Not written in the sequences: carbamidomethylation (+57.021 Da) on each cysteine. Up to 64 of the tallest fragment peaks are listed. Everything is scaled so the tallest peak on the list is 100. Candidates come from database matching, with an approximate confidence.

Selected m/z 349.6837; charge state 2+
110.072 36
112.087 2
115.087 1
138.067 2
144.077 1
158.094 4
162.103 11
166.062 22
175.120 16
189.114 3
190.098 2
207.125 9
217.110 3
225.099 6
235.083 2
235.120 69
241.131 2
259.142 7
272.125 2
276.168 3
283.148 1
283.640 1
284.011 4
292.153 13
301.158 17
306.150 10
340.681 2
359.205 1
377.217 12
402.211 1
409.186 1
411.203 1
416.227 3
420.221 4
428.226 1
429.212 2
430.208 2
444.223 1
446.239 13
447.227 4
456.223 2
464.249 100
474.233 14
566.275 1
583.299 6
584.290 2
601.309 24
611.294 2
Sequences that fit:
1. PHSTTR, secure
Formula: C28H47N11O10; Theoretical neutral mass: 697.3507 Da; Neutral mass: 697.353 Da; Residues whose order the peaks leave open: none
Fragment ions:
- y1, 175.120
- y2, 276.168
- y3, 377.217
- y4, 464.249
- y5, 601.309
- y5^2, 301.158
- b2, 235.120
- y1-17, 158.094
- y2-17, 259.142
- y3-18, 359.205
- y4-18, 446.239
- y4-17, 447.227
- y5-18, 583.299
- y5-18^2, 292.153
- b2-18, 217.110
- a2, 207.125
- parent-18^2, 340.681
- internal HS, 225.099
- immonium H, 110.072
- immonium R-17, 112.087

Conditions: The analysed material came from Homo sapiens. Precursor fragmentation: HCD.